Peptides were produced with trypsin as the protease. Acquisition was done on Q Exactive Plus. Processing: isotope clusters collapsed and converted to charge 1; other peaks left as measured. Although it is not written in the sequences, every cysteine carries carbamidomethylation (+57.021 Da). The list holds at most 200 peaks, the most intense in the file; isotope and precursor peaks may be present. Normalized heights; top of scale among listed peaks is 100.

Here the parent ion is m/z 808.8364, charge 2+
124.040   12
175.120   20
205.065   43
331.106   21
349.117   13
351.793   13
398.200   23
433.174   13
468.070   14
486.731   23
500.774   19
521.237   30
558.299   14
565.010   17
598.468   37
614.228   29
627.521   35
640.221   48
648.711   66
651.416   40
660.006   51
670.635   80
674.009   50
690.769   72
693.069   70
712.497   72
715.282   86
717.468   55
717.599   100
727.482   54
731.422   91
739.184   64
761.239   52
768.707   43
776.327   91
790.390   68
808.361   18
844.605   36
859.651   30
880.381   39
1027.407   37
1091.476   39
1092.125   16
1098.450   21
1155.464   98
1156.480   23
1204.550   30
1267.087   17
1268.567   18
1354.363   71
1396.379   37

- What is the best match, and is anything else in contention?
  GM(+15.99)GSLGAM(+15.99)SGSQGSSDR
Conf.: confident
Runners-up: none close

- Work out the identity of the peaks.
  y12	1155.464
y8-NH3	776.327
b2	205.065
y9	880.381
y12-CH4SO	1091.476
y10	1027.407
y5	521.237
b4-H2O	331.106
y11	1098.450
y1	175.120
y13	1268.567
b4	349.117

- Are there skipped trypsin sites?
  No, none.